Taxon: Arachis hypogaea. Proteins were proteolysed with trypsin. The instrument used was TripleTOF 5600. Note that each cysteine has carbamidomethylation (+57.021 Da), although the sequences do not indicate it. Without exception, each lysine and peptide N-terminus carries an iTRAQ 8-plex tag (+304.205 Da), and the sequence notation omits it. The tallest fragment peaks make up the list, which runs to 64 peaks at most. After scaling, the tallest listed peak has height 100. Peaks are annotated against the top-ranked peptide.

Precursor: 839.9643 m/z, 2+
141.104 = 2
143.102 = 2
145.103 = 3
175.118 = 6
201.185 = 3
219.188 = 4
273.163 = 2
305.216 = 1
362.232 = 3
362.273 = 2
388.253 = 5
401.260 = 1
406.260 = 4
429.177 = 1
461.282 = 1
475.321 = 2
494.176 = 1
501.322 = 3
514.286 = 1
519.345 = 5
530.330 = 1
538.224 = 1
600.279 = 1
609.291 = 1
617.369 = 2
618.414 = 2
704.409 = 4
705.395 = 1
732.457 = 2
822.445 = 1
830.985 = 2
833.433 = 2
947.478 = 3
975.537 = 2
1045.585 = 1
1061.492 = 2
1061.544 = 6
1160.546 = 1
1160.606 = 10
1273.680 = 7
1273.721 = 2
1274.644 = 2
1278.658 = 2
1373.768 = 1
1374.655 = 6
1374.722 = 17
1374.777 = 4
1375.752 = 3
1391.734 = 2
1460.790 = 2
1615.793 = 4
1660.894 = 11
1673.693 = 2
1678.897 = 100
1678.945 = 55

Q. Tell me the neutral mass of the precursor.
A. Subtract 1.00728 from the m/z and multiply the result by 2: 1677.914 Da.

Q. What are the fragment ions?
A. {"175.118": "y1", "530.330": "y4", "617.369": "y5", "833.433": "y7", "947.478": "y8", "1160.606": "y10", "1273.680": "y11", "406.260": "b1", "519.345": "b2", "618.414": "b3", "732.457": "b4", "975.537": "b6", "1278.658": "b9", "1391.734": "b10", "1374.722": "b10-NH3", "305.216": "whole tag"}

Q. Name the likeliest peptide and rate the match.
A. TIVNNESSEIIR [firm]